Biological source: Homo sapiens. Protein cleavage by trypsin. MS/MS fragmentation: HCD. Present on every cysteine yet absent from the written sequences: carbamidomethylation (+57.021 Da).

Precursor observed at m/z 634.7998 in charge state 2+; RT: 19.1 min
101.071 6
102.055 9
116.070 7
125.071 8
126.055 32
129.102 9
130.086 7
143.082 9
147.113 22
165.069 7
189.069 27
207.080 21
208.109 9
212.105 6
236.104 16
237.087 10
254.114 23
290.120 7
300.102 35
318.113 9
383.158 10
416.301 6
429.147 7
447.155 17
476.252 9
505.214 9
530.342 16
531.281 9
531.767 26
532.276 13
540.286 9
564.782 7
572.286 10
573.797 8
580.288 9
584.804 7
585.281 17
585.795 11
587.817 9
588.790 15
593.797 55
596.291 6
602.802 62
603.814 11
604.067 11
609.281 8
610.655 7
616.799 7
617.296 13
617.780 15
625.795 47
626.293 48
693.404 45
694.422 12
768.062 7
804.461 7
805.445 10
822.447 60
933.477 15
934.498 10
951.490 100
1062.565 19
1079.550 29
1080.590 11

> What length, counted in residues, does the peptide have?
Peptide length = 9 residues.

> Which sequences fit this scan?
1. (+42.01)-M(+15.99)QEEYNRIK [confident, 99%]

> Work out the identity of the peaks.
* 101.07 = imm Q
* 102.06 = imm E
* 129.10 = y1-H2O
* 130.09 = y1-NH3
* 147.11 = y1
* 254.11 = b2-CH4SO
* 290.12 = a2
* 300.10 = b2-H2O
* 318.11 = b2
* 383.16 = b3-CH4SO
* 416.30 = y3
* 429.15 = b3-H2O
* 447.16 = b3
* 476.25 = y7²⁺
* 505.21 = b7²⁺
* 530.34 = y4
* 531.28 = y8-H2O²⁺
* 531.77 = y8-NH3²⁺
* 540.29 = y8²⁺
* 602.80 = precursor-CH4SO²⁺
* 625.80 = precursor-H2O²⁺
* 626.29 = precursor-NH3²⁺
* 693.40 = y5
* 822.45 = y6
* 933.48 = y7-H2O
* 951.49 = y7
* 1079.55 = y8

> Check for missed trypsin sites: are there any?
1 (after R7).

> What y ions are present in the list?
y1, y3, y4, y5, y6, y7 and y8.

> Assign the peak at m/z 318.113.
m/z 318.113 is b2: the first 2 residues (MQ), charge 1+.

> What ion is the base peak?
The signal at m/z 951.490 is annotated y7: the last 7 residues (EEYNRIK), charge 1+.